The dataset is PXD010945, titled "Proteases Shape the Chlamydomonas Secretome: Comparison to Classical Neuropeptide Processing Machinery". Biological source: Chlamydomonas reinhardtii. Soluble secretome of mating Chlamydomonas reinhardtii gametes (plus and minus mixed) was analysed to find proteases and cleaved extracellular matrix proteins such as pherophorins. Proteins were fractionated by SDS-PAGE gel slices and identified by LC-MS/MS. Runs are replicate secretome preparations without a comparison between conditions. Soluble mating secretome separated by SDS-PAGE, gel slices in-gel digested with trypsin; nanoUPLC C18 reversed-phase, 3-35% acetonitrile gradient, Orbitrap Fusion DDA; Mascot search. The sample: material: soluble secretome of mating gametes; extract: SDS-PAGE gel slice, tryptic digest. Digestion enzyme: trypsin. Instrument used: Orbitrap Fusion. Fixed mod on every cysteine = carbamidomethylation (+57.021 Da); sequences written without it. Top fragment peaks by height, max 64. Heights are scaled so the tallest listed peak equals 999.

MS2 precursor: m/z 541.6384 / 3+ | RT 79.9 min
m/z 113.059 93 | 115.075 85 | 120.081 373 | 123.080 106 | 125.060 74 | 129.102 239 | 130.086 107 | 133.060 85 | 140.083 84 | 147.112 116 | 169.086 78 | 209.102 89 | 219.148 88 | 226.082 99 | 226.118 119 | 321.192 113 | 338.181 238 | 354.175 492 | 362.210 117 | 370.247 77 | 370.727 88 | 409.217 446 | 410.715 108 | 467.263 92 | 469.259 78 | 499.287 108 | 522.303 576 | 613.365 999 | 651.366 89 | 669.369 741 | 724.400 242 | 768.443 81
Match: SLHALFVNQPQQIK, 99%
Calculated monoisotopic mass: 1621.8940 Da
Mass error: -0.4 ppm
Cleavages seen: 7 of 13
Species: Chlamydomonas reinhardtii
Measured neutral mass: 1621.893 Da
Order not fixed by the main ion series: S1-H3, N8-Q9, P10-I13
Identified fragments: y1 +K at 147.112, y5 at 613.365, b3 +SLH at 338.181, b4 +A at 409.217, b5 +L at 522.303, b6 +F at 669.369, b7 +V at 768.443, y1-H2O at 129.102, y1-NH3 at 130.086, y3-H2O at 370.247, y4-NH3 at 499.287, y6-NH3 at 724.400, y8-NH3²⁺ at 469.259, b6-H2O at 651.366, HA internal at 209.102, QP internal at 226.118, QPQ internal at 354.175, PQQI internal at 467.263, imm(F) at 120.081